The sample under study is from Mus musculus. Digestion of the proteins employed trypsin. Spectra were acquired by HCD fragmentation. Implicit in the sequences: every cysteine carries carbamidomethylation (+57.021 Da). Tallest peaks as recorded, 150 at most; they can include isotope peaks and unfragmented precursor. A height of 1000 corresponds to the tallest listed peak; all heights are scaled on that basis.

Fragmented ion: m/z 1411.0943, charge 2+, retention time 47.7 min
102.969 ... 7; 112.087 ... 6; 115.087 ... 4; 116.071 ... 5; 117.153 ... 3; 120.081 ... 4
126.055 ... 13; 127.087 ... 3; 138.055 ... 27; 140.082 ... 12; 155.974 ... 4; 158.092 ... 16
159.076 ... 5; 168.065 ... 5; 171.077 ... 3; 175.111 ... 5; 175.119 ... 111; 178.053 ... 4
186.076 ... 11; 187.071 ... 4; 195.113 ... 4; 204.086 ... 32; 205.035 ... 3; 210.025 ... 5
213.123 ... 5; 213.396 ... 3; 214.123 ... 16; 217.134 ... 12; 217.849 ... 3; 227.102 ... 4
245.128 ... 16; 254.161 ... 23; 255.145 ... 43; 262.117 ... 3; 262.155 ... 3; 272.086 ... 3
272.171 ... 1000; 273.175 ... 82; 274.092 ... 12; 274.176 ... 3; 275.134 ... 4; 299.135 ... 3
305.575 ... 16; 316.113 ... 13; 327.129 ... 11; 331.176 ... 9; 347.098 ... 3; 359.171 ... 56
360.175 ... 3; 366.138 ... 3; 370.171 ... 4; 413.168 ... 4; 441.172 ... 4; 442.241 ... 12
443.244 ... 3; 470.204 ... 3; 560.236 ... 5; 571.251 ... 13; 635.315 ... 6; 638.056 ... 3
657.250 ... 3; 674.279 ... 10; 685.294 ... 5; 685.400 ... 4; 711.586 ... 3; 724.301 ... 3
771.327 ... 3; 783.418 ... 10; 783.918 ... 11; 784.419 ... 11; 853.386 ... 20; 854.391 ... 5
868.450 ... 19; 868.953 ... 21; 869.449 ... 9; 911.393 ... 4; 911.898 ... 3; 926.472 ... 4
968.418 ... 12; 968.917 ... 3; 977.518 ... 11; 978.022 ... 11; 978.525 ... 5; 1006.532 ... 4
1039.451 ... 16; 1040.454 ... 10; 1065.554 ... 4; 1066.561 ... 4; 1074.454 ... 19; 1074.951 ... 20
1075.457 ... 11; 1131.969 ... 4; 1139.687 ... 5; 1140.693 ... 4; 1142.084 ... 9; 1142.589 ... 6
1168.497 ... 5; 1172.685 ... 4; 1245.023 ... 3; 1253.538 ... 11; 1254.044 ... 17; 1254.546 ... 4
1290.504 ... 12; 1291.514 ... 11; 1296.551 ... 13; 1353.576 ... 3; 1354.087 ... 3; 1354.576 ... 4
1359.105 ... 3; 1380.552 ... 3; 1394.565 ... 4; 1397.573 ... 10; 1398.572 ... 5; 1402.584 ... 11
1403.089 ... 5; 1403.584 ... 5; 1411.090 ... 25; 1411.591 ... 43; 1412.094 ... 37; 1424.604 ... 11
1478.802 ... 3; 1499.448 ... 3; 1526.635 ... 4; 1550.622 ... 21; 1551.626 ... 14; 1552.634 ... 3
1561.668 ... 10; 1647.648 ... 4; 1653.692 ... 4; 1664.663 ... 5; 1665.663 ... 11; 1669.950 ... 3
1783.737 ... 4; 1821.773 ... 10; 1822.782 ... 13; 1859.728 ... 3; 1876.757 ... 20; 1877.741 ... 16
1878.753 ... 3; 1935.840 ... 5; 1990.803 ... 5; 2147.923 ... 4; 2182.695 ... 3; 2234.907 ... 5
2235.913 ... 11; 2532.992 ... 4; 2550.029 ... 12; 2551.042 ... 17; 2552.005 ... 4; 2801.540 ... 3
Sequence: DAEPFNPDNPYHQQEGESMTFDPR
Posterior probability: 0.90
Other possibilities: none close
Modifications: none
Theoretical neutral mass: 2820.1722 Da
Matched intensity: 76%
Backbone bonds with an ion: 18 of 23
Observed mass: 2820.174 Da
Peptide ends: one end was not made by the enzyme
Stretches of unproven order: P10-Y11, G16-E17, S18-M19, T20-D22
Fragment ions:
112.09 → Imm-R-NH3
120.08 → Imm-F
158.09 → y1-NH3
159.08 → a2
175.12 → y1
187.07 → b2
217.13 → internal PF-CO
227.10 → internal EP
245.13 → internal PF
254.16 → y2-H2O
255.15 → y2-NH3
262.12 → internal FN
272.17 → y2
273.18 → y2 iso1
274.18 → y2 iso2
316.11 → b3
327.13 → internal NPD
359.17 → internal PFN
360.18 → internal PFN iso1
370.17 → y3-NH3
413.17 → b4
441.17 → internal NPDN
560.24 → b5
571.25 → internal PFNPD
635.32 → y5
657.25 → b6-NH3
674.28 → b6
685.29 → internal PFNPDN
724.30 → internal PDNPYH
771.33 → b7
853.39 → y7
854.39 → y7 iso1
911.39 → y15++
911.90 → y15++ iso1
968.42 → y16++
968.92 → y16++ iso1
1039.45 → y9
1040.45 → y9 iso1
1074.45 → y18++
1074.95 → y18++ iso1
1075.46 → y18++ iso2
1168.50 → y10
1245.02 → y21-NH3++
1253.54 → y21++
1254.04 → y21++ iso1
1254.55 → y21++ iso2
1296.55 → y11
1353.58 → y23++
1354.09 → y23++ iso1
1354.58 → y23++ iso2
1380.55 → b12-NH3
1397.57 → b12
1398.57 → b12 iso1
1402.58 → precursor-NH3++
1403.09 → precursor-NH3++ iso1
1403.58 → precursor-NH3++ iso2
1411.09 → precursor++
1411.59 → precursor++ iso1
1412.09 → precursor++ iso2
1424.60 → y12
1561.67 → y13
1653.69 → b14
1821.77 → y15
1822.78 → y15 iso1
1935.84 → y16
2147.92 → y18
2532.99 → b22-NH3
2550.03 → b22
2551.04 → b22 iso1
2552.01 → b22 iso2